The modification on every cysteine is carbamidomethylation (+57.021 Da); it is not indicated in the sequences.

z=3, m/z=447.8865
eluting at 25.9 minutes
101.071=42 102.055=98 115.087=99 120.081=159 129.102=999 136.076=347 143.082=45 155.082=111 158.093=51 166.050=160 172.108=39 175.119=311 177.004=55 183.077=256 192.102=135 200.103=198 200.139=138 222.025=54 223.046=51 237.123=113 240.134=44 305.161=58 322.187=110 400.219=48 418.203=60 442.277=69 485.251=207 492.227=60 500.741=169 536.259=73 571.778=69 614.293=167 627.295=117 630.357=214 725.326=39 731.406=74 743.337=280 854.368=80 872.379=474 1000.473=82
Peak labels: y1 +R (175.119); y2 +F (322.187); y3 +Y (485.251); y4 +E (614.293); y5 +E (743.337); y6 +E (872.379); y7 +K (1000.473); y7(2+) (500.741); y8(2+) +A (536.259); y9(2+) +A (571.778); b2 +AQ (200.103); y1-17 (158.093); y2-17 (305.161); y5-18 (725.326); y6-18 (854.368); y7-17(2+) (492.227); y10-17(2+) (627.295); b2-17 (183.077); a2 (172.108); AA-28 internal (115.087); AA internal (143.082); AK internal (200.139); AAKE internal (400.219); Q immonium (101.071); E immonium (102.055); F immonium (120.081); Y immonium (136.076)
Candidate: AQAAKEEEYFR
Confidence: very strong, 99%
Chemical formula: C59H88N16O20; Monoisotopic mass: 1340.6361 Da; Mass error: +1.2 ppm; Share of listed intensity explained: 64%; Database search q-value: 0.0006

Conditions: Origin (species): Macrostomum lignano. The sample: strain: DV1. The protease here was trypsin. Tandem mass spectra were obtained on Q Exactive by means of HCD fragmentation.